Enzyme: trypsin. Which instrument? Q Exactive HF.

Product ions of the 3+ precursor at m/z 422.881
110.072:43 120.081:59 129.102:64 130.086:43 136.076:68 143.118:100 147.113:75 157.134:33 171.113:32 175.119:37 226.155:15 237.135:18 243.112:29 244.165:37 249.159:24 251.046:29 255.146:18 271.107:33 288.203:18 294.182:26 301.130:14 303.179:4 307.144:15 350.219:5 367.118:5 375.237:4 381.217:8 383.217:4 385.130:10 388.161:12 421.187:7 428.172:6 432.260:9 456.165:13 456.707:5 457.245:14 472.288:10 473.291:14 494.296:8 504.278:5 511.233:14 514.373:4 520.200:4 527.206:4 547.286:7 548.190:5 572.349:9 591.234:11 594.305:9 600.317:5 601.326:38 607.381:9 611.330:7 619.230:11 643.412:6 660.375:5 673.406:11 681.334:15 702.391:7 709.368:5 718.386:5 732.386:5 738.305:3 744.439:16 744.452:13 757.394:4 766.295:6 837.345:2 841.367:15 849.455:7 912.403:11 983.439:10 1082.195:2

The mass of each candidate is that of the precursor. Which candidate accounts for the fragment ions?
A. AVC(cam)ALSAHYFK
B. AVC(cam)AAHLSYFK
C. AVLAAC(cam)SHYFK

C. Matched b and y ions by option: 5 for A, 4 for B and 11 for C.

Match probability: 99%
Fragment assignments:
ion	m/z
Imm-H	110.072
Imm-F	120.081
y1-H2O	129.102
y1-NH3	130.086
Imm-Y	136.076
a2	143.118
y1	147.113
b2	171.113
y2	294.182
int(HY)	301.130
int(C(cam)SH-H2O)	367.118
int(C(cam)SH)	385.130
int(SHY)	388.161
y6++	421.187
int(AC(cam)SH)	456.165
y7++	456.707
y3	457.245
int(C(cam)SHY)	548.190
y4	594.305
y5	681.334
y6	841.367
y7	912.403
y8	983.439